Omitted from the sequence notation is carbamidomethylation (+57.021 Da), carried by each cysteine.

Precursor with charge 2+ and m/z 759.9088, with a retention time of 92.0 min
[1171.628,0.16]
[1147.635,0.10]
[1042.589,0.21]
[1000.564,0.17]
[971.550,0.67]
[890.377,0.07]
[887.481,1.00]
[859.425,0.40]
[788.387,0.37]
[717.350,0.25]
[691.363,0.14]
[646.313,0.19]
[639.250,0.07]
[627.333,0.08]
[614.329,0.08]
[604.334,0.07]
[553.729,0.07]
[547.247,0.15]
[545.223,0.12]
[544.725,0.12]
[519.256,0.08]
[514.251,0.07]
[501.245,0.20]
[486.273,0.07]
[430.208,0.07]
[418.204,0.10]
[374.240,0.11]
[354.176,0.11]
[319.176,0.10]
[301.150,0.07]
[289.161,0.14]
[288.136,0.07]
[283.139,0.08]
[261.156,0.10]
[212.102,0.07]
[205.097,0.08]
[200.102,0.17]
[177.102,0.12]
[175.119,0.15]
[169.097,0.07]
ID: AAAGTFIPVSTELGGK 90%
Modified residues: none | Calculated mass: 1517.8090 Da | Precursor error: -3.9 ppm | Matched intensity: 39% | Bond coverage: 7 of 15 | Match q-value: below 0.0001 | Measured neutral mass: 1517.803 Da
Fragment annotation: 261.156 = y3 +GGK, 374.240 = y4 +L, 604.334 = y6 +TE, 691.363 = y7 +S, 887.481 = y9 +PV, 1000.564 = y10 +I, 1147.635 = y11 +F, 519.256 = b6, 354.176 = b5-H2O, 501.245 = b6-H2O, 614.329 = b7-H2O, 200.102 = int. AAG, 301.150 = int. AAGT, 514.251 = int. PVSTE, 627.333 = int. PVSTEL

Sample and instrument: Organisms in this study: Alteromonas macleodii and Ruegeria pomeroyi DSS-3. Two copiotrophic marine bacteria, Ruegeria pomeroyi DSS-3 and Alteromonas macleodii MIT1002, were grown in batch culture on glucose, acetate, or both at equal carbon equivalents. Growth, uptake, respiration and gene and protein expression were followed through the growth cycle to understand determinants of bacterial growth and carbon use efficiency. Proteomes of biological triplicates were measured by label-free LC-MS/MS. Experimental condition: strain: DSS-3; material: cells; medium: acetate. The proteins had been digested by trypsin. Instrument used: Orbitrap Fusion.